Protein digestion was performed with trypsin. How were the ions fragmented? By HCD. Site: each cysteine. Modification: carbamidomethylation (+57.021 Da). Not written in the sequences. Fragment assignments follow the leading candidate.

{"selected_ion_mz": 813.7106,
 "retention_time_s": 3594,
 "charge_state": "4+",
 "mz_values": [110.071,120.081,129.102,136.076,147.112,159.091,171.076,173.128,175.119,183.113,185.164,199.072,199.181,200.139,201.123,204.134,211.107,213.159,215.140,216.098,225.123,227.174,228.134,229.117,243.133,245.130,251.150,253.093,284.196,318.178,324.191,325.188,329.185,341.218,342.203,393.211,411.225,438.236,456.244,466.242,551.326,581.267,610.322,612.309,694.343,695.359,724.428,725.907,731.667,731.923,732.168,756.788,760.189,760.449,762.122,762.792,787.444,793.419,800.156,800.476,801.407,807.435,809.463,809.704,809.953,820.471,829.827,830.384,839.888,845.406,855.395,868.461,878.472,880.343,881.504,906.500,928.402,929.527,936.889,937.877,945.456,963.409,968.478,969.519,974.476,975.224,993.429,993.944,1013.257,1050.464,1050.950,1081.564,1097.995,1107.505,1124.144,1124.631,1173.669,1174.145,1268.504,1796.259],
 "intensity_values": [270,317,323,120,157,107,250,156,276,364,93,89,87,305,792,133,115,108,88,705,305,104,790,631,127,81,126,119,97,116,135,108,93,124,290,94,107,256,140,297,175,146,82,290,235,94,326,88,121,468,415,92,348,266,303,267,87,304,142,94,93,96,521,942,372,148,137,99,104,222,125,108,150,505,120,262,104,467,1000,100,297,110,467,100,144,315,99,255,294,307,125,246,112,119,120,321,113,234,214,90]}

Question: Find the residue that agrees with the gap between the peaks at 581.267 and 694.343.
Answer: The spacing of 113.076 matches leucine or isoleucine (L/I), whose residue mass is 113.084.

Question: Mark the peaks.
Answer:
- H immonium, 110.071
- F immonium, 120.081
- y1-H2O, 129.102
- y1, 147.112
- b2-NH3, 199.072
- y2, 204.134
- b2, 216.098
- y3, 318.178
- b3, 329.185
- b4, 466.242
- b5, 581.267
- y5, 612.309
- b6, 694.343
- b20 3+, 724.428
- y12 2+, 725.907
- y26 4+, 731.667
- b21 3+, 762.122
- b7, 793.419
- precursor-NH3 4+, 809.463
- y22 3+, 820.471
- y7, 855.395
- b8, 906.500
- y25 3+, 929.527
- y8, 968.478
- y26 3+, 975.224
- y9, 1081.564
- y20 2+, 1124.144
- y21 2+, 1173.669

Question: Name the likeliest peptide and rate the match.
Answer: SQIHDIVLVGGSTRIPKIQKLLQDFFNGK (99%)